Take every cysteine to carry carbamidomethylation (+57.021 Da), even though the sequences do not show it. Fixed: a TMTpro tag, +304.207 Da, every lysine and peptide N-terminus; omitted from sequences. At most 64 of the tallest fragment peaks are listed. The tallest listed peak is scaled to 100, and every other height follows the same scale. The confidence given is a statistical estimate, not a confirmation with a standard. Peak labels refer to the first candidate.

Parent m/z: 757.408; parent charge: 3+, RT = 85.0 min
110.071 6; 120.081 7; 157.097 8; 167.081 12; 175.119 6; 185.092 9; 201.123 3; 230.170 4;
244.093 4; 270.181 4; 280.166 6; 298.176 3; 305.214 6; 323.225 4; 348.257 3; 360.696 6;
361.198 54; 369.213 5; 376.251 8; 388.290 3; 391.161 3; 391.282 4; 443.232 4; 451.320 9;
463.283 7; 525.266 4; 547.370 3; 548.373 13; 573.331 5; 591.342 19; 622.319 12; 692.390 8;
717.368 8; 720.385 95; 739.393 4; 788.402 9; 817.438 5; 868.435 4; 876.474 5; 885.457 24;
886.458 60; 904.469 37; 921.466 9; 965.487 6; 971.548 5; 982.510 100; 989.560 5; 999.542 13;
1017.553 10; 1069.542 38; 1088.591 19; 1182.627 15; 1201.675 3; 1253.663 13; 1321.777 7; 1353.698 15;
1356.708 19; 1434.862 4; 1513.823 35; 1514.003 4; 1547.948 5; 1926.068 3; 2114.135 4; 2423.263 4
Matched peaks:
m/z 175.119: y1 +R
m/z 361.198: y2 +W
m/z 717.368: y6
m/z 788.402: y7 +A
m/z 885.457: y8 +P
m/z 443.232: y8^2+
m/z 982.510: y9 +P
m/z 1069.542: y10 +S
m/z 1182.627: y11 +L
m/z 1253.663: y12 +A
m/z 376.251: b1 +A
m/z 463.283: b2 +S
m/z 591.342: b3 +Q
m/z 720.385: b4 +E
m/z 817.438: b5 +P
m/z 904.469: b6 +S
m/z 1017.553: b7 +I
m/z 1088.591: b8 +A
m/z 1201.675: b9 +L
m/z 868.435: y8-NH3
m/z 965.487: y9-NH3
m/z 573.331: b3-H2O
m/z 886.458: b6-H2O
m/z 999.542: b7-H2O
m/z 348.257: a1
m/z 692.390: a4
m/z 876.474: a6
m/z 989.560: a7
m/z 157.097: internal PS-CO
m/z 167.081: internal PS-H2O
m/z 185.092: internal PS
m/z 201.123: internal SI
m/z 280.166: internal PSI-H2O
m/z 298.176: internal PSI
m/z 369.213: internal PSIA
m/z 525.266: internal PAGLAD
m/z 305.214: cleaved tag
Peptide: ASQEPSIALSPPAGLADWR
Reliability: 99%
Mods: only the fixed ones
Chemical formula: C95[13C]7H161N25[15N]2O31
Calculated monoisotopic mass: 2269.2027 Da
Explained intensity: 76%
Taxon: Rattus norvegicus

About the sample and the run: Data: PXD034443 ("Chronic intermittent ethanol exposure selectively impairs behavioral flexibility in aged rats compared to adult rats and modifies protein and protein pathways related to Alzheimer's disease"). The analysed material came from Rattus norvegicus. Conditions of this sample: material: hippocampus; time: aged (70 weeks old at start); tmt mix: ethanol gavage and water gavage rats; fraction: 24. The protease here was trypsin. Instrument = Q Exactive HF.